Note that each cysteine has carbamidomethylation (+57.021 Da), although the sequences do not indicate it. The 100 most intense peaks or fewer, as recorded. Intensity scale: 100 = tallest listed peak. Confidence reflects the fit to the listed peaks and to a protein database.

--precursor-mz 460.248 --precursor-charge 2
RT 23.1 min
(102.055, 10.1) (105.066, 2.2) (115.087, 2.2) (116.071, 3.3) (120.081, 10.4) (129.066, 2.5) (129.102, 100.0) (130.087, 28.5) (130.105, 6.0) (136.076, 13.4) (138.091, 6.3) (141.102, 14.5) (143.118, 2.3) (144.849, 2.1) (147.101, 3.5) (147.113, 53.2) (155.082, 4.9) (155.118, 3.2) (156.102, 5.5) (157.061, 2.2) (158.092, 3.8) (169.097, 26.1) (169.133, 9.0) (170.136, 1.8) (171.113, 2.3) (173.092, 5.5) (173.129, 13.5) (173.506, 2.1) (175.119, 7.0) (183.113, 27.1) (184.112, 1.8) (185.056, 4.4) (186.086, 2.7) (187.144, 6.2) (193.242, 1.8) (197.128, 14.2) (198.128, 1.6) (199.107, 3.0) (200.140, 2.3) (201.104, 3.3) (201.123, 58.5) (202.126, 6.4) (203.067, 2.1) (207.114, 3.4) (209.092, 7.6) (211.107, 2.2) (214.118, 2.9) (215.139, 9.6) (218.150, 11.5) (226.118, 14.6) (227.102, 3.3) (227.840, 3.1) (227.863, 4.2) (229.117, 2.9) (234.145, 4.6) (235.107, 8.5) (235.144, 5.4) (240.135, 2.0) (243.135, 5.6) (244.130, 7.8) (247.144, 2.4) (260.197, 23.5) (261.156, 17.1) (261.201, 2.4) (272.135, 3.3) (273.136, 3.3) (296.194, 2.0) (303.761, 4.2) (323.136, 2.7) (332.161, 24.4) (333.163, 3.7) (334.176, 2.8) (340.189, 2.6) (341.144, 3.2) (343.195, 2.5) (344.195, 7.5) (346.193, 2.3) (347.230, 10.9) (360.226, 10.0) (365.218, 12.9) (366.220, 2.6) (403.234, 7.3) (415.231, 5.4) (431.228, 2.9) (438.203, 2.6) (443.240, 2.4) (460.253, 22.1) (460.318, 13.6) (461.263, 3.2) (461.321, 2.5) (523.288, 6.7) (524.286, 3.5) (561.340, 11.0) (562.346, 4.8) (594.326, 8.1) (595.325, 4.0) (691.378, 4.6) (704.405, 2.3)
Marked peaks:
102.055 → a1
129.102 → y1-H2O
130.087 → y1-NH3
130.105 → y1-H2O isotope
136.076 → immonium Y
147.113 → y1
201.123 → a2
202.126 → a2 isotope
211.107 → b2-H2O
229.117 → b2
244.130 → y2-NH3
261.156 → y2
332.161 → int. PAY
333.163 → int. PAY isotope
334.176 → int. AYV
343.195 → y3-NH3
346.193 → y6(2+)
360.226 → y3
431.228 → int. VPAY
523.288 → y4
594.326 → y5
595.325 → y5 isotope
691.378 → y6
Potential peptides:
* EVPAYVNK, near certain, 99%
Formula: C42H66N10O13
Monoisotopic mass: 918.4811 Da
Explained intensity: 45%
Cleavages seen: 6 of 7
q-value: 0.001
Order taken from the database: E1-V2

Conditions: This one is from Drosophila melanogaster. Protease for the digest: trypsin. Instrument: Q Exactive, HCD.